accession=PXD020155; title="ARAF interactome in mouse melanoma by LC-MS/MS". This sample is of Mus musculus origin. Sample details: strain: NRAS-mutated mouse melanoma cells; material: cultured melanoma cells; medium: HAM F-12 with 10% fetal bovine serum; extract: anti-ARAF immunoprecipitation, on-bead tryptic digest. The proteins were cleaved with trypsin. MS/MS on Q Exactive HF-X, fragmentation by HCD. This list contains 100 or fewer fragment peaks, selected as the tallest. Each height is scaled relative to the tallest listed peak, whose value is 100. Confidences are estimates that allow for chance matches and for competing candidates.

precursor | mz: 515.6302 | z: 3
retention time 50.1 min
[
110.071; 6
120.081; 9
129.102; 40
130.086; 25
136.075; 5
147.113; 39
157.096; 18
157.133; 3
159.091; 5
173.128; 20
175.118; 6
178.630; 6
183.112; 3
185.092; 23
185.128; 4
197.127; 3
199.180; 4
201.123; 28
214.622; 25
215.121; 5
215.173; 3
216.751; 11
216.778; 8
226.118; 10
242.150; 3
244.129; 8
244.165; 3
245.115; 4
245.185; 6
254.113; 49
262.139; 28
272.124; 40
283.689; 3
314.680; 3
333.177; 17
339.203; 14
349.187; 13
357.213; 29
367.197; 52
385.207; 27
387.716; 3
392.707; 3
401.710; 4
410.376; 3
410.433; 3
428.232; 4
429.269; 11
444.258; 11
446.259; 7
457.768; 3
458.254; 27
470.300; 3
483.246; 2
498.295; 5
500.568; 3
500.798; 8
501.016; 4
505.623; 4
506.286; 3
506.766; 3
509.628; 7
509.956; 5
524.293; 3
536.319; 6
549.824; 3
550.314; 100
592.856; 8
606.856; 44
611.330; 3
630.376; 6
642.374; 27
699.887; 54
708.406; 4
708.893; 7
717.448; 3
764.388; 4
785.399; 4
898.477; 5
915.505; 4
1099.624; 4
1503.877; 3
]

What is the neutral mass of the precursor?
1543.869 Da, where the mass equals 3 times (m/z − 1.00728).

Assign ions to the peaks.
550.314: b10(2+)
699.887: b13(2+)
606.856: b11(2+)
129.102: y1-H2O
147.113: y1
201.123: int(IS)
262.139: y2
642.374: b12(2+)
458.254: b8(2+)
130.086: y1-NH3
214.622: b3(2+)
173.128: int(IS-CO)
333.177: y3
349.187: b6-H2O(2+)
244.129: y2-H2O
509.628: parent-H2O(3+)
446.259: y4
630.376: y6
898.477: b8-NH3
215.121: y4-NH3(2+)
509.956: parent-NH3(3+)
1099.624: b10
185.128: int(IA)
785.399: b7-NH3
915.505: b8
401.710: b7(2+)
428.232: b3
245.115: y2-NH3
157.133: int(IA-CO)
392.707: b7-H2O(2+)
183.112: int(IS-H2O)
506.286: b9-NH3(2+)
524.293: b4-NH3
314.680: b5(2+)
611.330: b5-NH3

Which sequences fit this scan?
RRDISSSLIALADK
P(correct): 99%

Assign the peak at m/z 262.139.
Ion: y2. m/z: 262.139. Corresponds to the last 2 residues (DK), charge 1+.

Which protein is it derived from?
Metastasis-associated protein MTA1 (Mta1, Q8K4B0), residues 48 to 61.

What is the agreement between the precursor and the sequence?
The m/z should be 515.6300 in theory, so the error is +0.4 ppm.

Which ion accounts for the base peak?
The ion at m/z 550.314 is b10(2+), corresponding to the first 10 residues (RRDISSSLIA), charge 2+.